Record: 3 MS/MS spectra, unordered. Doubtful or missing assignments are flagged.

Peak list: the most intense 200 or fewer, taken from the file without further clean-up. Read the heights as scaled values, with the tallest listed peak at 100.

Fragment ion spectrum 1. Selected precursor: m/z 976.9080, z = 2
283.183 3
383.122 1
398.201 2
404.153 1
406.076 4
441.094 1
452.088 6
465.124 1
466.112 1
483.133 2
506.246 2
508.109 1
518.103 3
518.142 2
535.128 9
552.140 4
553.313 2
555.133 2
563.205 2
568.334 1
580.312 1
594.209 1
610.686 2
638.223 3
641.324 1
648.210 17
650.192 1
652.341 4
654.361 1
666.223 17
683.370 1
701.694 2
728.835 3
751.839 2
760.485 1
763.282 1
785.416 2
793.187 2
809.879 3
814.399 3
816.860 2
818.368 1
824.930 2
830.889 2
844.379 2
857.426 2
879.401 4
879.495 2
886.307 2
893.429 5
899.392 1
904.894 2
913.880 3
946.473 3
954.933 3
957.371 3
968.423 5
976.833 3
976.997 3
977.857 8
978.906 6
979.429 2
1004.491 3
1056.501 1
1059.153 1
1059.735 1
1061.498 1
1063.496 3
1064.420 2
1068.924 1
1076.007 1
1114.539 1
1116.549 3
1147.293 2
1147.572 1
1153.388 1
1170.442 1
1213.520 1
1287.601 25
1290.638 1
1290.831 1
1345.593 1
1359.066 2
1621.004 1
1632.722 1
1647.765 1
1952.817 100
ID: C(+119.00)NDTIPEDYETHQLR
Probability: 40%
Matched peaks:
553.31 y4
654.36 y5
946.47 y7
1061.50 y8
1287.60 y10
452.09 b3
666.22 b5
763.28 b6
535.13 b4-H2O
648.21 b5-H2O
1153.39 b9-NH3
638.22 a5
1952.82 precursor

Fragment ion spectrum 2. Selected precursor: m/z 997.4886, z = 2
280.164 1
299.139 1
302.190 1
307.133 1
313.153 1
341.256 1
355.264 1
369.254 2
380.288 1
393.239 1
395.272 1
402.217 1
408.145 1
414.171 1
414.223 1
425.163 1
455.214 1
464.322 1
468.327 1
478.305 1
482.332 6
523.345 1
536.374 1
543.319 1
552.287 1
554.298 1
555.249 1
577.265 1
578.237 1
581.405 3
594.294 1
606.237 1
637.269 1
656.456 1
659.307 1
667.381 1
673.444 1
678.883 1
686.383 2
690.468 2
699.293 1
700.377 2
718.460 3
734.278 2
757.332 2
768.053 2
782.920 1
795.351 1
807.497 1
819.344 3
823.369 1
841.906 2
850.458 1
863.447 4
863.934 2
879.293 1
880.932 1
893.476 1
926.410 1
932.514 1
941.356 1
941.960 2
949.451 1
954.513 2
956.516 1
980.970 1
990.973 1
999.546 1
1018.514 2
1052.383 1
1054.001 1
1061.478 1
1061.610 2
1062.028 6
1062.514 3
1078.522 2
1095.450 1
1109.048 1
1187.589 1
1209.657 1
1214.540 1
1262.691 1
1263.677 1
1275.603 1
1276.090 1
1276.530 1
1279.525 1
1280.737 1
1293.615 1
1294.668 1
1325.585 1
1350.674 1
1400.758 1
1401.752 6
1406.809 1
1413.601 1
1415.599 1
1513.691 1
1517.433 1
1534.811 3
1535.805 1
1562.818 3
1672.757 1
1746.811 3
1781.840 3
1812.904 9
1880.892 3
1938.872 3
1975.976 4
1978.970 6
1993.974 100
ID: LVGVLVHSGQASGGHYYSY
Probability: 99%
Matched peaks:
1276.53 y12
1413.60 y13
1781.84 y17
1880.89 y18
369.25 b4
482.33 b5
581.41 b6
718.46 b7
1061.61 b11
1262.69 b14
700.38 b15²⁺
1562.82 b16
863.45 b17²⁺
1812.90 b18
414.17 y3-H2O
464.32 b5-H2O
341.26 a4
690.47 a7
1534.81 a16
1993.97 precursor
1535.81 a16 13C

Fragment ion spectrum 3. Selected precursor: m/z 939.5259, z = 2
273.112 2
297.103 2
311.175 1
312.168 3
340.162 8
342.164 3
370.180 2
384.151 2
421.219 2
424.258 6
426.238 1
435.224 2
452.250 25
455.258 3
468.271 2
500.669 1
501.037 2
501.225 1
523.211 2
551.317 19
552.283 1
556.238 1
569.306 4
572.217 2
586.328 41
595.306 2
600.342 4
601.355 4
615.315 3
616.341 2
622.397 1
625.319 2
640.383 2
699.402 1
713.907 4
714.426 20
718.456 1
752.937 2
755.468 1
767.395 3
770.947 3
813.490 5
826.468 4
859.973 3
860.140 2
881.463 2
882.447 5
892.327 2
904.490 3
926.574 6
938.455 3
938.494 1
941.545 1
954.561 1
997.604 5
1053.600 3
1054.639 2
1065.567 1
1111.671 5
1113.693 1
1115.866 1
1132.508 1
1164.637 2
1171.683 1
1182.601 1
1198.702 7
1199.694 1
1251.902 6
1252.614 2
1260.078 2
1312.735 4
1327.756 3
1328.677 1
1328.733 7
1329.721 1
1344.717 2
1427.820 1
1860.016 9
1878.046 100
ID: unidentified

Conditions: The origin of the sample is Homo sapiens. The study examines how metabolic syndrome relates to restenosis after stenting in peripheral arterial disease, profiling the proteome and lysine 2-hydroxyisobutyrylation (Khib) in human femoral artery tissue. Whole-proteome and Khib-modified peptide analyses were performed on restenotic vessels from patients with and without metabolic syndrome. The protease used was trypsin. Recorded on timsTOF Pro. These are deconvoluted peaks, so an ion of higher charge, the precursor included, can appear at its 1+ m/z.